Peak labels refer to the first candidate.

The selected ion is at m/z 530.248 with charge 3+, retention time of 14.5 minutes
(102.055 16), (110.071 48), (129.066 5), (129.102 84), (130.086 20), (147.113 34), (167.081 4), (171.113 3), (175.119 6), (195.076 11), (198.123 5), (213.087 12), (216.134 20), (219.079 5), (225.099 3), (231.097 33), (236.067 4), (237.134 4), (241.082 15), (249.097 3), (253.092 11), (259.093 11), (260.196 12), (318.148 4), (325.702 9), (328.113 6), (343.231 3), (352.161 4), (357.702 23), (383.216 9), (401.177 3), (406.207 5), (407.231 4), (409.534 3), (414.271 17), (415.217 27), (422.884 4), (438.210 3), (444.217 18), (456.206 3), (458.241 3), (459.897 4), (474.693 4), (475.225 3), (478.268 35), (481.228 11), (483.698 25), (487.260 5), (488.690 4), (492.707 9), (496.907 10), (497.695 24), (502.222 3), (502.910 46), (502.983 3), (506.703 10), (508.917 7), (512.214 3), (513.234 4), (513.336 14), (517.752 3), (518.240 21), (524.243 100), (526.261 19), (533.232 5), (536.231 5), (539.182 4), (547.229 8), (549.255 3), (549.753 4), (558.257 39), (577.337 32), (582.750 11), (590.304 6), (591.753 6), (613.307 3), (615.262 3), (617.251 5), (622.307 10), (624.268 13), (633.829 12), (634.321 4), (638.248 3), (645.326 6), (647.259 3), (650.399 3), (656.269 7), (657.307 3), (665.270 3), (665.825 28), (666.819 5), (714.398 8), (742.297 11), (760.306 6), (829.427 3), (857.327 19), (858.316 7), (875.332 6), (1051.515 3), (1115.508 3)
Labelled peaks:
a1	102.055
immonium H	110.071
y1-H2O	129.102
y1-NH3	130.086
y1	147.113
int(VA)	171.113
int(SK-H2O)	198.123
int(SK)	216.134
int(AM(ox))	219.079
int(DH-CO)	225.099
a2	231.097
int(HV)	237.134
b2-H2O	241.082
int(DH)	253.092
b2	259.093
y2	260.196
int(VAM(ox))	318.148
y6-CH4SO²⁺	325.702
b3-H2O	328.113
y3-CH4SO	343.231
int(DHV)	352.161
y6²⁺	357.702
y7-CH4SO²⁺	383.216
y7-H2O²⁺	406.207
y3	407.231
y4-CH4SO	414.271
y7²⁺	415.217
y12³⁺	444.217
b4-H2O	456.206
y4	478.268
b9-H2O²⁺	497.695
b9²⁺	506.703
precursor-CH4SO³⁺	508.917
b5-H2O	513.234
y5-CH4SO	513.336
precursor-H2O³⁺	524.243
y10-CH4SO²⁺	526.261
b10-H2O²⁺	547.229
y10-H2O²⁺	549.255
y10-NH3²⁺	549.753
y10²⁺	558.257
y5	577.337
b11-H2O²⁺	582.750
y11-CH4SO²⁺	590.304
b11²⁺	591.753
y11-H2O²⁺	613.307
y11²⁺	622.307
y6-CH4SO	650.399
b12-H2O²⁺	656.269
y12-NH3²⁺	657.307
b12²⁺	665.270
y12²⁺	665.825
y6	714.398
b7-H2O	742.297
b7	760.306
y7	829.427
b8-H2O	857.327
b8-NH3	858.316
b8	875.332
y10-CH4SO	1051.515
y10	1115.508
Proposed peptides:
  EESKGNDDHVAM(ox)IK (prob. 0.99)
Modifications: oxidation on M12
Elemental formula: C64H105N19O26S
Share of listed intensity explained: 76%
Source protein: 14-3-3 domain-containing protein (AXG93_1130s1190, A0A176VJA6)
Measured neutral mass: 1587.722 Da

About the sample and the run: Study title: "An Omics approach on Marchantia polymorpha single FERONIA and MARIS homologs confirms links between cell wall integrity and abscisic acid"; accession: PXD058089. The sample was taken from Marchantia polymorpha. Conditions of this sample: run type: fraction series; material: thallus with rhizoids; pooled conditions: Tak-1, Tak-2, Mpfer-1, Mpmri-1; extract: strong cation exchange fractionation; fraction: SCX fraction 7. Proteins were proteolysed with trypsin. Which instrument and fragmentation? Q Exactive Plus and HCD.